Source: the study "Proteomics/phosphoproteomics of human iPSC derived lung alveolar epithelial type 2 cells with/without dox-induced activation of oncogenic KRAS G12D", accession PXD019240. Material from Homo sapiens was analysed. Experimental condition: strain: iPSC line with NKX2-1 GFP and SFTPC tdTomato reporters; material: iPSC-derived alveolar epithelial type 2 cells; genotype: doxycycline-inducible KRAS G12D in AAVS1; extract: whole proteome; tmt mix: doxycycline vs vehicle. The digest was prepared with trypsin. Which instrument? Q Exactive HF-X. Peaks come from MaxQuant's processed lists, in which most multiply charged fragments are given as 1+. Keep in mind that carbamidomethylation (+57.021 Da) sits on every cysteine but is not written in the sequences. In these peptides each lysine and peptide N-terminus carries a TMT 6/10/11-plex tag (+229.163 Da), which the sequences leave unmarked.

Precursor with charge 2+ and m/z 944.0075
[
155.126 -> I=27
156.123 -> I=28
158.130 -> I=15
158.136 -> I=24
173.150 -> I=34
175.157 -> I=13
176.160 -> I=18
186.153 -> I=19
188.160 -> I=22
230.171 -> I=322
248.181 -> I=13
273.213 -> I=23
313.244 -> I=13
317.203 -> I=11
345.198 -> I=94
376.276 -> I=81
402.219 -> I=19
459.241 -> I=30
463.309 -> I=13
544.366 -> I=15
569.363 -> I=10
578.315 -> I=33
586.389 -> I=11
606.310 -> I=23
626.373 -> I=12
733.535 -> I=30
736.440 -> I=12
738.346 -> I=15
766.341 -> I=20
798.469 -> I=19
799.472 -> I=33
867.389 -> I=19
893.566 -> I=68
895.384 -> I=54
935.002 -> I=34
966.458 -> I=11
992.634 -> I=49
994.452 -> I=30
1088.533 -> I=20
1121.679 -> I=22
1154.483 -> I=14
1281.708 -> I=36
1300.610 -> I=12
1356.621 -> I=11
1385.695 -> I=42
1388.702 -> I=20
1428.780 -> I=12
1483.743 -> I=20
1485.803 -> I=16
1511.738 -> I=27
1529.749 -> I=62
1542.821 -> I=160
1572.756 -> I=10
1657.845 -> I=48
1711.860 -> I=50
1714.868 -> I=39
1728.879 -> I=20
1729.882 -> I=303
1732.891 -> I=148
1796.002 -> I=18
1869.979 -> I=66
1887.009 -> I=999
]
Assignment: DGGFCEVCKK (very high, 99%)
Modifications: only the fixed ones; Molecular formula: C73[13C]12H138N17[15N]3O23S2; Theoretical neutral mass: 1885.9999 Da; Share of listed intensity explained: 64%; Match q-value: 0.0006; Residues whose order the peaks leave open: none
Ions assigned: {"parent": 1887.009, "tag ion": 230.171, "y9": 1542.821, "b1": 345.198, "y1": 376.276, "y3": 893.566, "b6": 895.384, "y4": 992.634, "y6": 1281.708, "parent-H2O(2+)": 935.002, "a4": 578.315, "b7": 994.452, "b3": 459.241, "y2": 733.535, "b9": 1511.738, "b4": 606.310, "y5": 1121.679, "b5": 766.341, "a9": 1483.743, "b2": 402.219, "a6": 867.389, "y8": 1485.803, "a5": 738.346, "b8": 1154.483, "y7": 1428.780, "a7": 966.458, "a1": 317.203}